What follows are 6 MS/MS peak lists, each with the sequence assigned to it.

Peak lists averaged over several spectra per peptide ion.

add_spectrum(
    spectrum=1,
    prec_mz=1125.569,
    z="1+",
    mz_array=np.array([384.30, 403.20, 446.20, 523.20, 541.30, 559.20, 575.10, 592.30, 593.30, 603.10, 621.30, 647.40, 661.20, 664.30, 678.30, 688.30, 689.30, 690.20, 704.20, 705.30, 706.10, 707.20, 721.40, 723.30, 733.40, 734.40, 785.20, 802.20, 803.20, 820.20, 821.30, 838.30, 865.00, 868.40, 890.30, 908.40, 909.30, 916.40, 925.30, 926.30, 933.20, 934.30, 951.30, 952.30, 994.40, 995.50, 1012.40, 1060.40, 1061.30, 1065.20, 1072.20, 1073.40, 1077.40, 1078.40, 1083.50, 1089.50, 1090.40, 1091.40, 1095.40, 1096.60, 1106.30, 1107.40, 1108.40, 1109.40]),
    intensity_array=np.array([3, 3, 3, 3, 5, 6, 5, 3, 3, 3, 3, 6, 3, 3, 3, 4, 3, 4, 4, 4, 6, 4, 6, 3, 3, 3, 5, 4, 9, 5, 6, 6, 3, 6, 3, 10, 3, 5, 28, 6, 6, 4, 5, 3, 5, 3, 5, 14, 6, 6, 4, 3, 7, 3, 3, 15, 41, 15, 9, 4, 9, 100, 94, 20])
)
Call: LSGFGNFDLR (confidence 0.99)
Residues whose order the peaks leave open: L1-S2, G3-R10
Matched peaks: y8 at 925.30 | y8-NH3 at 908.40 | precursor-H2O at 1107.40 | y8-NH3 13C at 909.30 | y8 13C at 926.30

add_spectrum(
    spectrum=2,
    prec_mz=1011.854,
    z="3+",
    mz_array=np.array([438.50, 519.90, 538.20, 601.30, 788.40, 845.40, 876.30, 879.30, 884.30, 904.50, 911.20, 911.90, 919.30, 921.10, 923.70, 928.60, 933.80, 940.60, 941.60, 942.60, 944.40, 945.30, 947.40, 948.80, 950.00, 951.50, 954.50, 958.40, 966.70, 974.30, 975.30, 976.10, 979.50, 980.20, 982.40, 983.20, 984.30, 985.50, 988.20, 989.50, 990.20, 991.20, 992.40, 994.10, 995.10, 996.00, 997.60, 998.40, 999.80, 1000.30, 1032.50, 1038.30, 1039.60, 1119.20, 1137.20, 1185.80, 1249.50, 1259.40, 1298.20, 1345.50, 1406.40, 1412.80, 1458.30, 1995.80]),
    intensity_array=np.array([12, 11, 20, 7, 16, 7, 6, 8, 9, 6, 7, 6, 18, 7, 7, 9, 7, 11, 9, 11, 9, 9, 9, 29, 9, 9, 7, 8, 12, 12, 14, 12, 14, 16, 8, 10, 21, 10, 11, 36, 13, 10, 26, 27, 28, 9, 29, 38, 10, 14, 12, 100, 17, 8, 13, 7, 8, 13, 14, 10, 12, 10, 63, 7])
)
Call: LSVM(ox)AQYYC(cam)NVIPVLEVPPSAFTPPPK (confidence 0.90)
Residues whose order the peaks leave open: L1-C9, N10-V11, P13-L15, P18-T23, P24-K27
Matched peaks: y10 at 1038.30 | y11 +V at 1137.20 | y15 2+ at 788.40 | y16 2+ +I at 845.40 | y18 2+ +NV at 951.50 | b11 at 1345.50 | b12 +I at 1458.30 | b15 2+ +PVL at 884.30 | b16 2+ +E at 948.80 | b17 +V at 1995.80 | b17 2+ at 998.40 | b23 2+ at 1298.20 | y11-H2O at 1119.20 | b17-H2O 2+ at 989.50

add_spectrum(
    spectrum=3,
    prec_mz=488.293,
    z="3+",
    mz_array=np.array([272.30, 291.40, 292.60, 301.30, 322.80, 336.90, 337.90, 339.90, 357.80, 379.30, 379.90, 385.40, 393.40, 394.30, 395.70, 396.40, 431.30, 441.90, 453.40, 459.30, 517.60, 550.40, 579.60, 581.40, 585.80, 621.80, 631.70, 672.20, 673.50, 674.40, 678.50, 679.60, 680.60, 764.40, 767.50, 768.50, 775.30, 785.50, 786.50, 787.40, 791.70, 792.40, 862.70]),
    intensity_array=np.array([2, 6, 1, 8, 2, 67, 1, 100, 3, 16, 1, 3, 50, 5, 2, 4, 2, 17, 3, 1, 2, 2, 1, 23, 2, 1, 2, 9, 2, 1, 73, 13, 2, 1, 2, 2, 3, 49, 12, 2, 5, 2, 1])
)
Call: HVLHNALPPVIPR (confidence 0.99)
Residues whose order the peaks leave open: H1-N5, P9-V10, P12-R13
Matched peaks: y2 +PR at 272.30 | y3 +I at 385.40 | y5 +PV at 581.40 | y5 2+ at 291.40 | y6 +P at 678.50 | y6 2+ at 339.90 | y7 +L at 791.70 | y7 2+ at 396.40 | b5 2+ at 301.30 | b6 +A at 672.20 | b6 2+ at 336.90 | b7 +L at 785.50 | b7 2+ at 393.40 | b8 2+ +P at 441.90 | y6 13C at 679.60 | b7 13C at 786.50

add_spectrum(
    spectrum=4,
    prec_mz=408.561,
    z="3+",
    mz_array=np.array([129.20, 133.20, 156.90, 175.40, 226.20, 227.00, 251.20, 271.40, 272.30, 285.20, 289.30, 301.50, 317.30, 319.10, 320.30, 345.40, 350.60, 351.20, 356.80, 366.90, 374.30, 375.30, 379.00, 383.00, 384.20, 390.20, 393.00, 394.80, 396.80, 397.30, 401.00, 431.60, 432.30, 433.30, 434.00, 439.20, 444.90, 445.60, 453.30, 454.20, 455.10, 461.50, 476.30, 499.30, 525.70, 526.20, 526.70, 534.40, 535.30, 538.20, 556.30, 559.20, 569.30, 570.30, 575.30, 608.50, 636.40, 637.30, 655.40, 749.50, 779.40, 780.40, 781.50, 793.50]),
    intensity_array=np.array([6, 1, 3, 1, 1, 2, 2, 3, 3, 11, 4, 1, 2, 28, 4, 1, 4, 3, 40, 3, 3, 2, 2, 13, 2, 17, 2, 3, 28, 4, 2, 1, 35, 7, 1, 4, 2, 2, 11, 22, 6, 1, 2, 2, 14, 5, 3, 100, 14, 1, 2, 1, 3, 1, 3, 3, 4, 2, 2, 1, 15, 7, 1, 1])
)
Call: GVC(cam)KPLHLGSR (confidence 0.99)
Residues whose order the peaks leave open: G1-V2, P5-L6, G9-R11
Matched peaks: y3 +GSR at 319.10 | y4 +L at 432.30 | y5 +H at 569.30 | y5 2+ at 285.20 | y7 +PL at 779.40 | y7 2+ at 390.20 | y8 2+ +K at 454.20 | y9 2+ +C(cam) at 534.40 | y9 3+ at 356.80 | b7 2+ at 396.80 | b8 2+ +L at 453.30 | a2 at 129.20 | y4 13C at 433.30 | y5 13C at 570.30 | y7 13C at 780.40

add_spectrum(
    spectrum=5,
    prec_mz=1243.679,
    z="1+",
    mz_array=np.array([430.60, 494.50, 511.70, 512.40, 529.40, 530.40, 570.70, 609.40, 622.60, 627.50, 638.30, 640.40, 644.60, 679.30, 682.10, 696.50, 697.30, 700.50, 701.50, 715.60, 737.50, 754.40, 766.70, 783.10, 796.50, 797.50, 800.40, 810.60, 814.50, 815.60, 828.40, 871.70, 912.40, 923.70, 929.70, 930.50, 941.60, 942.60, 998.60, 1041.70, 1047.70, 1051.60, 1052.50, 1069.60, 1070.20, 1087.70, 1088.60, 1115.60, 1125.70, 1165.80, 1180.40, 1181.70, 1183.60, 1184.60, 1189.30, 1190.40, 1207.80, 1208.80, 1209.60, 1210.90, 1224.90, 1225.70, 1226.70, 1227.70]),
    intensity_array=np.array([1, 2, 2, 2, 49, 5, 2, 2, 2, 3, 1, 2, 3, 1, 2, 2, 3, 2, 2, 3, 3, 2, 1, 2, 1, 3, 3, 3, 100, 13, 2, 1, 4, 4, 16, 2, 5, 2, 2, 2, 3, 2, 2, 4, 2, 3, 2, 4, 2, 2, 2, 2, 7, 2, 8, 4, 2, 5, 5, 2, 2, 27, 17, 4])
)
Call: KWDLGDIIGAR (confidence 0.99)
Residues whose order the peaks leave open: K1-W2, L4-D6, I7-R11
Matched peaks: y5 at 529.40 | y8 +LGD at 814.50 | y9 +D at 929.70 | b10-H2O at 1051.60 | precursor-H2O at 1225.70 | y5 13C at 530.40 | y8 13C at 815.60 | b10-H2O 13C at 1052.50

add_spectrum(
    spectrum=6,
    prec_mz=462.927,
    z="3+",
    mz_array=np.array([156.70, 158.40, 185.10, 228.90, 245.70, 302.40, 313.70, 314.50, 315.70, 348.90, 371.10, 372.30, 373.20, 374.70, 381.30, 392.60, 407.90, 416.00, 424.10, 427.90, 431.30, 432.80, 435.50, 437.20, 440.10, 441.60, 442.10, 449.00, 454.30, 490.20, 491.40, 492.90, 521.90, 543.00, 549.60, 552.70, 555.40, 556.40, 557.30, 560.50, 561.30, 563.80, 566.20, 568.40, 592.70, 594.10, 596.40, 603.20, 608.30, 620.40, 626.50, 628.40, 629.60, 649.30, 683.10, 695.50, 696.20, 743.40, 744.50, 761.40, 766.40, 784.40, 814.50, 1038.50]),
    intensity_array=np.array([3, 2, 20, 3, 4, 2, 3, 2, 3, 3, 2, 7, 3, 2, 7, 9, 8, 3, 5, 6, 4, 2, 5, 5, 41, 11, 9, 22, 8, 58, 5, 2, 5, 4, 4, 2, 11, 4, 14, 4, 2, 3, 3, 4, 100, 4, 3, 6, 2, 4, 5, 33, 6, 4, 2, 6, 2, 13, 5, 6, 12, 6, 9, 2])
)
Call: IAAADIAGTLPVM(ox)K (confidence 0.99)
Residues whose order the peaks leave open: I1-A2, A3-D5, G8-T9, P11-K14
Matched peaks: y4 at 490.20 | y5 +L at 603.20 | y7 +GT at 761.40 | y7 2+ at 381.30 | b2 +IA at 185.10 | b5 +AAD at 442.10 | b6 +I at 555.40 | b7 +A at 626.50 | b7 2+ at 313.70 | b9 +GT at 784.40 | b9 2+ at 392.60 | b10 2+ +L at 449.00 | y7-H2O at 743.40 | y8-H2O at 814.50 | y11-H2O 2+ at 557.30 | y12-H2O 2+ at 592.70 | y13-H2O 2+ at 628.40 | b9-H2O at 766.40 | b10-H2O 2+ at 440.10 | y4 13C at 491.40 | b6 13C at 556.40 | y7-H2O 13C at 744.50

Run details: Material from Escherichia coli was analysed. Fragmentation used: CID. Expect fragment mass errors of up to 0.5 m/z.